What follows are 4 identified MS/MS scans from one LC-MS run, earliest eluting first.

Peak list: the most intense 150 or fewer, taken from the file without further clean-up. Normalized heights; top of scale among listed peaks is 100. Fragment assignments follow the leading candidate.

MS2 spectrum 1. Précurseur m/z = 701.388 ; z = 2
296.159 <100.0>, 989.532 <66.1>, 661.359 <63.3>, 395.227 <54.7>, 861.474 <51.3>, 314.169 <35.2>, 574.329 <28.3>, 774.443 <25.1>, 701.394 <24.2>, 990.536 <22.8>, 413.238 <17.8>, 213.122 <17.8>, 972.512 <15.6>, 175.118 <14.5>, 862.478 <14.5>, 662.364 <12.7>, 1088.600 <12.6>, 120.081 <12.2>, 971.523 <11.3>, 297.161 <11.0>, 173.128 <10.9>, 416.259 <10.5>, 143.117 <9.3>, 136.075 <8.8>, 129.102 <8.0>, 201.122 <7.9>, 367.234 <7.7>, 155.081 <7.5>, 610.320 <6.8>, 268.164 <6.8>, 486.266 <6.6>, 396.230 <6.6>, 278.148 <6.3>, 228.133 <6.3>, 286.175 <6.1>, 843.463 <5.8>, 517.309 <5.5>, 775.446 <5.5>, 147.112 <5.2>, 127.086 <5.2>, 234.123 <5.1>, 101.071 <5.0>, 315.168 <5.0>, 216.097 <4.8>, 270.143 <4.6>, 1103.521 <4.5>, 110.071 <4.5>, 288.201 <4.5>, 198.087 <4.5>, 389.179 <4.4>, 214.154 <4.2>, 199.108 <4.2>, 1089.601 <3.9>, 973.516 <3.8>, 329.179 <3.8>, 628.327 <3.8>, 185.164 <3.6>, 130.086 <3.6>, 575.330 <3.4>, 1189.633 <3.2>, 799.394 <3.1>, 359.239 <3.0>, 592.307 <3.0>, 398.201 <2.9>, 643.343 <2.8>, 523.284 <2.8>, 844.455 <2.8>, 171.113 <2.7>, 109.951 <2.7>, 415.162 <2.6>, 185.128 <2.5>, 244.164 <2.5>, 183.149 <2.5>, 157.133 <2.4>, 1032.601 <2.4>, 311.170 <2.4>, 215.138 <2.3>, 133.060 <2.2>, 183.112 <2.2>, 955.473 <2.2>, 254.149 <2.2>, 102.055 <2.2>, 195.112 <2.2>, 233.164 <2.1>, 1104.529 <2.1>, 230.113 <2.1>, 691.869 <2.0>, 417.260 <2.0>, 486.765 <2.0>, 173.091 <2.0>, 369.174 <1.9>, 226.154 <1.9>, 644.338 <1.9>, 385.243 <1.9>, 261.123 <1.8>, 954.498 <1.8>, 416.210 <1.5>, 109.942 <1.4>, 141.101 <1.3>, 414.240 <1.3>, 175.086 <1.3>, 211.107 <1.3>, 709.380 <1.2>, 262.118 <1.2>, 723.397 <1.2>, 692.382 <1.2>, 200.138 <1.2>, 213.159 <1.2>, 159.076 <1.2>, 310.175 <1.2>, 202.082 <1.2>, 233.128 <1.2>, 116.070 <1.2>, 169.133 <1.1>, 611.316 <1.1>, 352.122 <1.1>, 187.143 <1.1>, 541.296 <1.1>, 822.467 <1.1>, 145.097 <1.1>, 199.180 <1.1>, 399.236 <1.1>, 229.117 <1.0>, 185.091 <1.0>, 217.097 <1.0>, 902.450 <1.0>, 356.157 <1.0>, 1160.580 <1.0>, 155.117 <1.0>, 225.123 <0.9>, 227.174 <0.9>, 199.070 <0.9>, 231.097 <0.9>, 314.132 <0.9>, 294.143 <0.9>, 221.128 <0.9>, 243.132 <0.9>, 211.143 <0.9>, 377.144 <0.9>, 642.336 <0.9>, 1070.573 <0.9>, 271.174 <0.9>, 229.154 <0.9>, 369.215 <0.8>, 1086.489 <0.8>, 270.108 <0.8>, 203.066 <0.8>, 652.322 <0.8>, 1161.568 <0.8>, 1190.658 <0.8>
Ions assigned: 101.07 (immonium Q) | 145.10 (internal AT-CO) | 155.08 (internal AT-H2O) | 159.08 (internal GT) | 173.09 (internal AT) | 173.13 (internal TV-CO) | 175.12 (y1) | 183.11 (internal TV-H2O) | 185.13 (a2) | 195.11 (b2-H2O) | 198.09 (internal QS-H2O) | 200.14 (internal VQ-CO) | 201.12 (internal TV) | 213.12 (b2) | 216.10 (internal QS) | 228.13 (internal VQ) | 230.11 (internal TGA) | 271.17 (y2-NH3) | 286.18 (a3) | 288.20 (y2) | 296.16 (b3-H2O) | 297.16 (b3-H2O iso1) | 311.17 (internal TVQ-H2O) | 314.17 (b3) | 329.18 (internal TVQ) | 359.24 (y3) | 385.24 (a4) | 395.23 (b4-H2O) | 396.23 (b4-H2O iso1) | 399.24 (y4-NH3) | 413.24 (b4) | 414.24 (b4 iso1) | 416.21 (internal TVQS) | 416.26 (y4) | 417.26 (y4 iso1) | 486.27 (y10-H2O++) | 486.77 (y10-H2O++ iso1) | 517.31 (y5) | 523.28 (b5-H2O) | 541.30 (b5) | 574.33 (y6) | 575.33 (y6 iso1) | 610.32 (b6-H2O) | 628.33 (b6) | 643.34 (y7-H2O) | 644.34 (y7-NH3) | 661.36 (y7) | 662.36 (y7 iso1) | 692.38 (precursor-H2O++) | 723.40 (b7-H2O) | 774.44 (y8) | 775.45 (y8 iso1) | 843.46 (y9-H2O) | 844.46 (y9-NH3) | 861.47 (y9) | 862.48 (y9 iso1) | 971.52 (y10-H2O) | 972.51 (y10-NH3) | 973.52 (y10-NH3 iso1) | 989.53 (y10) | 990.54 (y10 iso1) | 1088.60 (y11) | 1089.60 (y11 iso1)
Leading candidate: (fo)-IATVQSISGTGALR
Confidence: fairly high
Runners-up: n/a

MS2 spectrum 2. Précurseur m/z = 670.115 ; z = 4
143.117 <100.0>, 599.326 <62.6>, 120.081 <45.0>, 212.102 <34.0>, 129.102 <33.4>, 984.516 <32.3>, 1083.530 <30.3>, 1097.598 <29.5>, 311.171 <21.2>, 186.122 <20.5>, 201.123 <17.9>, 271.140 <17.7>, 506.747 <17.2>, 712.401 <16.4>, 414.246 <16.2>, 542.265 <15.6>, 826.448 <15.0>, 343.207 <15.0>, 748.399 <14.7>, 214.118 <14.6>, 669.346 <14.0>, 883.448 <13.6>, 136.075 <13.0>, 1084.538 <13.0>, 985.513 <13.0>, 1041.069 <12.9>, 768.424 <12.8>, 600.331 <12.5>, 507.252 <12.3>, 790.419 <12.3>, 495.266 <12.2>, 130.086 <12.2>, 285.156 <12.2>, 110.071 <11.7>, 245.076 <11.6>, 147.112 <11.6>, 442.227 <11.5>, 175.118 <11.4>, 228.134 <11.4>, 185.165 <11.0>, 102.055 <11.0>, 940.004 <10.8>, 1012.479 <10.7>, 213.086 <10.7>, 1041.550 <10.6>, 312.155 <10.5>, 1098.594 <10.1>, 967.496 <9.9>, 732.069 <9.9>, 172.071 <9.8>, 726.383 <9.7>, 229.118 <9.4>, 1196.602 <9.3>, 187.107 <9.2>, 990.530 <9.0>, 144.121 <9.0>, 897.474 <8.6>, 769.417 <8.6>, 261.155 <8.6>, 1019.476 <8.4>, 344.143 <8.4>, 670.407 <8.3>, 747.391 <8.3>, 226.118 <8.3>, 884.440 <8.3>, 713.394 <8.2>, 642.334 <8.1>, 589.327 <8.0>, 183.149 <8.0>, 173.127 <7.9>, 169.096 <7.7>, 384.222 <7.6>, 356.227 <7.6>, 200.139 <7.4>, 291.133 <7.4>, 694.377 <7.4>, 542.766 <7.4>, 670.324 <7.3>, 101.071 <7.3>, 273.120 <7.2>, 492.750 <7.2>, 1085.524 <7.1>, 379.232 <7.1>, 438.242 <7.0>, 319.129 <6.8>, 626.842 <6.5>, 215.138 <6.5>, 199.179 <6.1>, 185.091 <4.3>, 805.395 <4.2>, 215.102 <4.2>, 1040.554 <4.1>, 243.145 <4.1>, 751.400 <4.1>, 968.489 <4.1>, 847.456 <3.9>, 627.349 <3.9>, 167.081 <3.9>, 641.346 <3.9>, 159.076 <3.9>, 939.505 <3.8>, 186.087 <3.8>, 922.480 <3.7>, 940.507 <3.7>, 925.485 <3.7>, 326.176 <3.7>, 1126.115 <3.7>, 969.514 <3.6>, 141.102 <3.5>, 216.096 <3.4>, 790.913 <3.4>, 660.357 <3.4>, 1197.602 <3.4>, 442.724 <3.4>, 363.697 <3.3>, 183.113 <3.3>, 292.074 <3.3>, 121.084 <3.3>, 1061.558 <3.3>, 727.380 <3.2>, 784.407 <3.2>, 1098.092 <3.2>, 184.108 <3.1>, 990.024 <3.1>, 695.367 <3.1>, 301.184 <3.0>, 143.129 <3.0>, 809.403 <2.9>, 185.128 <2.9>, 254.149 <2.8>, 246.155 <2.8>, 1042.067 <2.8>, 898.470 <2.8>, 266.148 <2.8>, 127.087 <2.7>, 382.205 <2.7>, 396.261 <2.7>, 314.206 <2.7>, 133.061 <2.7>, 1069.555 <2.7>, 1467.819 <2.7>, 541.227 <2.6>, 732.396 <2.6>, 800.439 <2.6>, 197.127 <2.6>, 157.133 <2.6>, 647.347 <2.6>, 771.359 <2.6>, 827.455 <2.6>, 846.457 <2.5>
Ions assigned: 101.07 (a2) | 102.06 (immonium E) | 175.12 (y1) | 246.16 (y2) | 271.14 (internal GNV) | 273.12 (internal SAN) | 285.16 (internal IGN) | 326.18 (y3-NH3) | 343.21 (y3) | 344.14 (internal VDE) | 384.22 (internal IGNV) | 396.26 (internal GIKP) | 414.25 (y4) | 442.23 (b9++) | 506.75 (b10++) | 507.25 (b10++ iso1) | 542.27 (b11++) | 542.77 (b11++ iso1) | 599.33 (y6) | 600.33 (y6 iso1) | 647.35 (y13-NH3++) | 695.37 (y7-NH3) | 712.40 (y7) | 751.40 (b8-NH3) | 768.42 (b8) | 790.42 (b16++) | 826.45 (y8) | 827.46 (y8 iso1) | 883.45 (b9) | 897.47 (y9) | 898.47 (y9 iso1) | 967.50 (y10-NH3) | 984.52 (y10) | 985.51 (y10 iso1) | 1012.48 (b10) | 1083.53 (b11) | 1084.54 (b11 iso1) | 1097.60 (y11) | 1098.59 (y11 iso1) | 1196.60 (b12) | 1197.60 (b12 iso1)
Leading candidate: AGIKPSDVDEAIIGNVISANLGQAPAR as its M+1 isotope
Confidence: high
Runners-up: n/a

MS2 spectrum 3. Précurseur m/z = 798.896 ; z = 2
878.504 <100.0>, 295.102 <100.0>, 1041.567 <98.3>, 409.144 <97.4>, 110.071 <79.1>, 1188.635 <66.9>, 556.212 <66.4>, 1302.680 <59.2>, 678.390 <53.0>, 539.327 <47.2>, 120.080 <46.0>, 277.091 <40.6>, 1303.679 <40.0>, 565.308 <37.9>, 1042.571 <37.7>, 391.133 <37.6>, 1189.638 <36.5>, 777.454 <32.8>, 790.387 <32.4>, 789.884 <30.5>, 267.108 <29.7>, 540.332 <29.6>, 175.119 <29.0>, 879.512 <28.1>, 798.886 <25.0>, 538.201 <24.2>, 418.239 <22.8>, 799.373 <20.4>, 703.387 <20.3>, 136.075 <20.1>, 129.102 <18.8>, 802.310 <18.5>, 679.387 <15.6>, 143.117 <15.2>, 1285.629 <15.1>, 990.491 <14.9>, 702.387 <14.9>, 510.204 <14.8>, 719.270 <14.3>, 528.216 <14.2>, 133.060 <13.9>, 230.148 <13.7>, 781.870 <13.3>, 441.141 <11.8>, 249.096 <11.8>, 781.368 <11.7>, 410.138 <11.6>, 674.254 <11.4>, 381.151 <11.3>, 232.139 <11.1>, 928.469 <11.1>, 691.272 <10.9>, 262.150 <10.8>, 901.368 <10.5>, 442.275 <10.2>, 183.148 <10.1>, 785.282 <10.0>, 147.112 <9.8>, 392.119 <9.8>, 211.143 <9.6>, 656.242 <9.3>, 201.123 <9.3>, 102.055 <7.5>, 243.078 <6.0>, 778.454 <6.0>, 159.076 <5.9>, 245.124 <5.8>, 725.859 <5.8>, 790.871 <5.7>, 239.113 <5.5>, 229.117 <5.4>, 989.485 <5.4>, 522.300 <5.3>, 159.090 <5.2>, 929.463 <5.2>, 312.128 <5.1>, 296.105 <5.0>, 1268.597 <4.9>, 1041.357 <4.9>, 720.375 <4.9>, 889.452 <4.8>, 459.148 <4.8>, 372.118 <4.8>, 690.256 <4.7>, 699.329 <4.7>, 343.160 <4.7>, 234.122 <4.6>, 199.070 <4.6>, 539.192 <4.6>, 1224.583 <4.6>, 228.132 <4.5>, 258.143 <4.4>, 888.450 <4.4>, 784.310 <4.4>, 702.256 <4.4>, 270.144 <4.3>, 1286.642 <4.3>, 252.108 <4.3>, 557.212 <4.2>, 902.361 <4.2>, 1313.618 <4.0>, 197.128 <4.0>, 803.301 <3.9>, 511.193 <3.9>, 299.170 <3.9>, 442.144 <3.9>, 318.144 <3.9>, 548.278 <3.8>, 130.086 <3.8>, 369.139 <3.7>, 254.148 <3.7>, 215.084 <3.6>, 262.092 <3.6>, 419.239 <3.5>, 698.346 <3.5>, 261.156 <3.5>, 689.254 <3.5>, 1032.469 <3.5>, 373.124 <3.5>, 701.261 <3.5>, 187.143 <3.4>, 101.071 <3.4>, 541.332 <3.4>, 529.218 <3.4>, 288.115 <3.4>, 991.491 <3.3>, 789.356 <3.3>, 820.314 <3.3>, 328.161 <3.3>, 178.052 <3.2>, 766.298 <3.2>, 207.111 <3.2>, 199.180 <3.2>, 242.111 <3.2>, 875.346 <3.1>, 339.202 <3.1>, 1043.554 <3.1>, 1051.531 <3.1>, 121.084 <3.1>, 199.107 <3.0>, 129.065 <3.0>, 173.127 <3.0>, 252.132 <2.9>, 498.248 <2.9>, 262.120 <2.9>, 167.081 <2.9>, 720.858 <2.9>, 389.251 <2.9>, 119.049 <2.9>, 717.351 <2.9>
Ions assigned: 102.06 (immonium E) | 110.07 (immonium H) | 120.08 (immonium F) | 121.08 (immonium F iso1) | 136.08 (immonium Y) | 173.13 (internal TV-CO) | 175.12 (y1) | 201.12 (internal TV) | 234.12 (internal NF-CO) | 245.12 (y2-NH3) | 252.11 (internal HN) | 261.16 (internal LF) | 262.12 (internal NF) | 262.15 (y2) | 267.11 (a2) | 277.09 (b2-H2O) | 295.10 (b2) | 296.11 (b2 iso1) | 381.15 (a3) | 391.13 (b3-H2O) | 392.12 (b3-NH3) | 409.14 (b3) | 418.24 (y4) | 419.24 (y4 iso1) | 528.22 (a4) | 529.22 (a4 iso1) | 538.20 (b4-H2O) | 548.28 (y5-NH3) | 556.21 (b4) | 557.21 (b4 iso1) | 565.31 (y5) | 678.39 (y6) | 679.39 (y6 iso1) | 701.26 (b5-H2O) | 719.27 (b5) | 720.38 (y12++) | 777.45 (y7) | 778.45 (y7 iso1) | 789.88 (precursor-H2O++) | 790.39 (precursor-H2O++ iso1) | 798.89 (precursor++) | 802.31 (b6-H2O) | 803.30 (b6-NH3) | 820.31 (b6) | 878.50 (y8) | 879.51 (y8 iso1) | 1032.47 (b8) | 1041.57 (y9) | 1042.57 (y9 iso1) | 1188.64 (y10) | 1189.64 (y10 iso1) | 1302.68 (y11) | 1303.68 (y11 iso1)
Leading candidate: (fo)-EHNFYTVLFGVSR
Confidence: fairly high
Runners-up: n/a

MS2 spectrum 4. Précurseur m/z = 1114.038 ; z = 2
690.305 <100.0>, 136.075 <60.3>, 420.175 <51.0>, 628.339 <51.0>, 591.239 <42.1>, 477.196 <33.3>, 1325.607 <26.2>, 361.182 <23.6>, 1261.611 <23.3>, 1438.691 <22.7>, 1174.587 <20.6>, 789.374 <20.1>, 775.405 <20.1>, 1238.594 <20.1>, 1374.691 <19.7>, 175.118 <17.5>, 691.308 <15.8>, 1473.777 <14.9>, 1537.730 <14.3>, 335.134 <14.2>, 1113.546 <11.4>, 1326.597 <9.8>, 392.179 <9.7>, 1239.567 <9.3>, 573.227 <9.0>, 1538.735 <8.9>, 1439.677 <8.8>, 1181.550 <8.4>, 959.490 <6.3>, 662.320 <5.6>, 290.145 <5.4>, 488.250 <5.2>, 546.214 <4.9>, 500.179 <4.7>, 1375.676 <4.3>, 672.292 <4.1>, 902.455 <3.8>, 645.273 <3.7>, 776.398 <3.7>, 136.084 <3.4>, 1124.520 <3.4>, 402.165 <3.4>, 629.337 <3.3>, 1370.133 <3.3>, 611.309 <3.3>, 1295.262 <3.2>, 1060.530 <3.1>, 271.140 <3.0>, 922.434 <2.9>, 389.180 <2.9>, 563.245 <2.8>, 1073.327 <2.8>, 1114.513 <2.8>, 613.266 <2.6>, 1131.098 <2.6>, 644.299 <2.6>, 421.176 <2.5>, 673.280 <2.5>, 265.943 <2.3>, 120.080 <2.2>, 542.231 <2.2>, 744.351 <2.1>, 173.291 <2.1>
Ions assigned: 120.08 (immonium F) | 136.08 (immonium Y) | 175.12 (y1) | 271.14 (internal GNV) | 290.15 (y2) | 335.13 (internal YGN) | 361.18 (y3) | 392.18 (a3) | 402.17 (b3-H2O) | 420.18 (b3) | 421.18 (b3 iso1) | 477.20 (b4) | 563.25 (a5) | 573.23 (b5-H2O) | 591.24 (b5) | 611.31 (y6-NH3) | 628.34 (y6) | 629.34 (y6 iso1) | 672.29 (b6-H2O) | 673.28 (b6-NH3) | 690.31 (b6) | 691.31 (b6 iso1) | 775.41 (y7) | 789.37 (b7) | 902.46 (b8) | 922.43 (y8) | 959.49 (y9-CH4SO) | 1060.53 (y10-CH4SO) | 1174.59 (y12-CH4SO) | 1181.55 (y11) | 1261.61 (y13-CH4SO) | 1325.61 (y13) | 1374.69 (y14-CH4SO) | 1438.69 (y14)
Leading candidate: (fo)-DLYGNVVLSGGTTM(ox)FPGIADR
Confidence: fairly high
Runners-up: n/a

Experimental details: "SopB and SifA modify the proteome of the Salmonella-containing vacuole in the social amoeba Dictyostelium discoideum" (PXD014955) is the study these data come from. The study's record names Dictyostelium discoideum and Salmonella enterica subsp. enterica serovar Typhimurium str. 14028S. Experimental condition: fraction: gel slice 6. The protein sample was treated with trypsin for digestion. These are HCD spectra acquired on Q Exactive.